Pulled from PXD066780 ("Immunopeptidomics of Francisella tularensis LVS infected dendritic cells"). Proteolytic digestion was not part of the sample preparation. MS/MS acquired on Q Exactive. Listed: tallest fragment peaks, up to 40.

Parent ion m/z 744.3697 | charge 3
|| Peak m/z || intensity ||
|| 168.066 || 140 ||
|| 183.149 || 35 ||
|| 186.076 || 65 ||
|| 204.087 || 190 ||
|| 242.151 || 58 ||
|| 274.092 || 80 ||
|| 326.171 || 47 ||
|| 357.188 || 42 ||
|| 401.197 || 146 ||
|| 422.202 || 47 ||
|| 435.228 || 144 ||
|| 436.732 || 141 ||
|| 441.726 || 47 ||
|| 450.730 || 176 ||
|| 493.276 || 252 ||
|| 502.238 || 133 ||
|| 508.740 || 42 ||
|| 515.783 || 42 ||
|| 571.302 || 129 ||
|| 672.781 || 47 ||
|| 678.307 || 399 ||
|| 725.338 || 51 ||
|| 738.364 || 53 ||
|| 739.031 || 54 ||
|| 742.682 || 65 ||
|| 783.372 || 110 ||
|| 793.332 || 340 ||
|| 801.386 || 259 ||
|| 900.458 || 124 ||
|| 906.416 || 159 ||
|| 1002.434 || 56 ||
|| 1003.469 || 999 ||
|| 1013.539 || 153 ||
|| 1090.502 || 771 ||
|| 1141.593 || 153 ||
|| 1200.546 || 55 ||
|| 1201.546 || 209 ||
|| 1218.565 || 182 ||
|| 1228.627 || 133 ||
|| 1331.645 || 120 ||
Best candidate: REAKNSDVLQSPLDSTARDE
Posterior probability: 90%
Mods: none; Bond coverage: 9 of 19; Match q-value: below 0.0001; Protein match: Procollagen galactosyltransferase 1 (Colgalt1, Q8K297); Observed mass: 2230.087 Da; Residues whose order the peaks leave open: R1-A3, K4-D7, S15-E20
Marked peaks:
242.151,int(LQ)
326.171,int(PLD)
357.188,b3
401.197,b7²⁺
441.726,b8-H2O²⁺
450.730,b8²⁺
502.238,y9²⁺
571.302,b10²⁺
678.307,y6
738.364,parent-H2O³⁺
783.372,b7-H2O
793.332,y7
801.386,b7
900.458,b8
906.416,y8
1003.469,y9
1013.539,b9
1090.502,y10
1141.593,b10
1200.546,y11-H2O
1218.565,y11
1228.627,b11
1331.645,y12